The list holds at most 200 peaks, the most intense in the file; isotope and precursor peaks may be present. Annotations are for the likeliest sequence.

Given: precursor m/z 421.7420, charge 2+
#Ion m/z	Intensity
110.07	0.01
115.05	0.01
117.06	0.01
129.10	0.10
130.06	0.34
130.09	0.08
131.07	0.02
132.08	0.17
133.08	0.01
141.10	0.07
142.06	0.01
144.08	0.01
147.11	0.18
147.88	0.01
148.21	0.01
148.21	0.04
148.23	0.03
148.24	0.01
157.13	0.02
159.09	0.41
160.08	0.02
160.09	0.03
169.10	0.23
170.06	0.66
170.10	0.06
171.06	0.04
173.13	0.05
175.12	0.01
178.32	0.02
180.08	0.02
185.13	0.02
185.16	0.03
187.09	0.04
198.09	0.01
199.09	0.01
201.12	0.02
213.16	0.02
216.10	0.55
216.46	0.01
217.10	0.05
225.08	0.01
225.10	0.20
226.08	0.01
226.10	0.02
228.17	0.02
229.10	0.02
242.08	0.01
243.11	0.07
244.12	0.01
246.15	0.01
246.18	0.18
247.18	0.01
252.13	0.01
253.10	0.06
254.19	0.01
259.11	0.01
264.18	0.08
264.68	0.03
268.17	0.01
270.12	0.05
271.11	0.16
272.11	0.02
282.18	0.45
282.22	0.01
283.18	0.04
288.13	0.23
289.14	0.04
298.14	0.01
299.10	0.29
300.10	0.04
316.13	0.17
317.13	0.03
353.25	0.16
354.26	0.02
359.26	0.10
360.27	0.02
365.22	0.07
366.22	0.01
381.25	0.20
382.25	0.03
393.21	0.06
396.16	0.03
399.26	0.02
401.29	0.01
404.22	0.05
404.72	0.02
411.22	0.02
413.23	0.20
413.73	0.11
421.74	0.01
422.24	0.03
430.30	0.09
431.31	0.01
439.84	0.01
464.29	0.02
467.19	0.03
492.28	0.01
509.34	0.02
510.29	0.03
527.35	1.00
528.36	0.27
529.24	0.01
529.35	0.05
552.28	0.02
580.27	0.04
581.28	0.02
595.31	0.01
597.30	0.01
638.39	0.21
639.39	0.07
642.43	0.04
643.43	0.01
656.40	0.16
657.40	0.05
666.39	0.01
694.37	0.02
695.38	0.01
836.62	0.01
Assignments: 147.11: y1; 246.18: y2; 359.26: y3; 430.30: y4; 527.35: y5; 264.18: y5²⁺; 656.40: y6; 316.13: b2; 597.30: b5; 129.10: y1-H2O; 130.09: y1-NH3; 228.17: y2-H2O; 638.39: y6-H2O; 288.13: a2; 413.23: p-NH3²⁺; 421.74: p²⁺; 282.18: PAL internal; 298.14: EPA internal; 381.25: PALV internal; 411.22: EPAL internal; 159.09: imm(W); 160.09: imm(W) M+1; 247.18: y2 M+1; 264.68: y5²⁺ M+1; 283.18: PAL internal M+1; 289.14: a2 M+1; 317.13: b2 M+1; 360.27: y3 M+1; 382.25: PALV internal M+1; 413.73: p-NH3²⁺ M+1; 431.31: y4 M+1; 528.36: y5 M+1; 639.39: y6-H2O M+1; 657.40: y6 M+1
ID: WEPALVK
Match confidence: 99%
Modified residues: none | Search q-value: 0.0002 | Precursor neutral mass: 841.469 Da | Peptide ends: one end was not made by the enzyme | Order not shown by the fragments: none

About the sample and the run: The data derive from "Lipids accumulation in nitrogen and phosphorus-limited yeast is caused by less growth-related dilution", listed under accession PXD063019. Species listed for the study: Yarrowia lipolytica and Rhodotorula toruloides. Conditions of this sample: strain: IFO0880; material: cells; method: label-free data-dependent acquisition, Orbitrap Fusion Lumos. Digest: trypsin. The technique used to fragment the peptides was HCD.